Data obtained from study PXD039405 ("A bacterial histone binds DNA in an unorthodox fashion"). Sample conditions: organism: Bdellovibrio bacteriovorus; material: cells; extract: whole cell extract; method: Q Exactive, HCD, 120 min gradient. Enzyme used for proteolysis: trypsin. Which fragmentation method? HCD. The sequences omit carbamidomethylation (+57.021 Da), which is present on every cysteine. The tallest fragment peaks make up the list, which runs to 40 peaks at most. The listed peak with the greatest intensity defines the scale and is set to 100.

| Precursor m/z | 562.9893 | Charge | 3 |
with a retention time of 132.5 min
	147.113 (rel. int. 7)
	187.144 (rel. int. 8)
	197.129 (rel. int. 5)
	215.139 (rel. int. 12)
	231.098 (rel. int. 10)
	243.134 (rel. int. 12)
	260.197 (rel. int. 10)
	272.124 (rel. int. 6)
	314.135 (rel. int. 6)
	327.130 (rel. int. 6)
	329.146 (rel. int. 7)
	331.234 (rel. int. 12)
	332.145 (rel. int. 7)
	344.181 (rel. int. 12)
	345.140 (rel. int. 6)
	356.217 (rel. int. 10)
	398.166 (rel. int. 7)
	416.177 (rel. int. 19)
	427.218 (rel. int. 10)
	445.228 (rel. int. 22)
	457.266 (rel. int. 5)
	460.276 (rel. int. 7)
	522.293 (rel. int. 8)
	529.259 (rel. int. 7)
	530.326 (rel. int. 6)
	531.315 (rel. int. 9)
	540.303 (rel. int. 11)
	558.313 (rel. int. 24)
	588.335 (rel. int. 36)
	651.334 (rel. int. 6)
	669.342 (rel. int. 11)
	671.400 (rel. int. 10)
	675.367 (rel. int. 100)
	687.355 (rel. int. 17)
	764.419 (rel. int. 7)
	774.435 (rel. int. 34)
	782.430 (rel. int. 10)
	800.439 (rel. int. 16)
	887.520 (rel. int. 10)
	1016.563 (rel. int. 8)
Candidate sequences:
- ITTELIEIVSGAEALK (almost certain, 99%)
PTMs: none
Matched intensity: 82%
Bond coverage: 13 of 15
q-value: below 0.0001
Protein: ATP synthase gamma chain (atpG, Q6MGM6)
Organism: Bdellovibrio bacteriovorus
Precursor neutral mass: 1685.946 Da
Peak identities: 675.367 -> y7, 588.335 -> y6, 774.435 -> y8, 558.313 -> b5, 445.228 -> b4, 800.439 -> b7, 331.234 -> y3, 215.139 -> b2, 243.134 -> internal-EL, 344.181 -> internal-TEL, 540.303 -> b5-18, 887.520 -> y9, 427.218 -> b4-18, 782.430 -> b7-18, 231.098 -> internal-TE, 260.197 -> y2, 356.217 -> internal-ELI, 671.400 -> b6, 531.315 -> y5, 187.144 -> a2, 1016.563 -> y10, 147.113 -> y1, 460.276 -> y4, 329.146 -> internal-GAEA, 332.145 -> internal-TTE, 345.140 -> internal-SGAE, 314.135 -> internal-TTE-18, 272.124 -> internal-AEA, 457.266 -> internal-TELI, 197.129 -> b2-18